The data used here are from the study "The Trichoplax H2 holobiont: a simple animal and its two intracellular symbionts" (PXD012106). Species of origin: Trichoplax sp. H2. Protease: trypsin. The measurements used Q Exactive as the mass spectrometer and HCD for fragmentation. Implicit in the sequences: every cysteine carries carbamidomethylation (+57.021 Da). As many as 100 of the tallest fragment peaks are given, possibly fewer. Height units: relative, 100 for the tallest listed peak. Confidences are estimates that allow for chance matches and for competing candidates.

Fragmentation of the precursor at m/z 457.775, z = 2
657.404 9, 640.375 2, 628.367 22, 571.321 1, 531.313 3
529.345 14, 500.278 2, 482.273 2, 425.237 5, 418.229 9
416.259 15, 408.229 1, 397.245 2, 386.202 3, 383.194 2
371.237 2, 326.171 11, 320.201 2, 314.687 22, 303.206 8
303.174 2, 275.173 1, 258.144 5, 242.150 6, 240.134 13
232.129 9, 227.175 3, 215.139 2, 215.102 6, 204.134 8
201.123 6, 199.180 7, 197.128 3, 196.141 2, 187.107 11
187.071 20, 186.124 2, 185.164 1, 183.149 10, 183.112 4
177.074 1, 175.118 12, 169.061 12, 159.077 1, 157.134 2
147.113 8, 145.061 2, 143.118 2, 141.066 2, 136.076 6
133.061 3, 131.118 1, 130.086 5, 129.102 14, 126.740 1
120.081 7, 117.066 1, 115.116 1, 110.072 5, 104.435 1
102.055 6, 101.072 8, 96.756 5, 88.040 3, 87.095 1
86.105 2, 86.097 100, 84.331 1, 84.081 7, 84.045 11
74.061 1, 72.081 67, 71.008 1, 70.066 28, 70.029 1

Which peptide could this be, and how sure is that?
{"SGLQIIQR": "99%"}

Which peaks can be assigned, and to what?
imm(Q-NH3) (84.045) | imm(L/I) (86.097) | imm(Q) (101.072) | a2 (117.066) | b2 (145.061) | y1 (175.118) | b3-H2O (240.134) | b3 (258.144) | y2 (303.174) | b4 (386.202) | y3 (416.259) | y4 (529.345) | y5-NH3 (640.375) | y5 (657.404)
Probable second peptide in the scan: EGVPIDVGK [z=2] - y1 (147.113) | b2 (187.071) | y2 (204.134) | b4 (383.194) | y4 (418.229) | y5 (531.313) | y6 (628.367)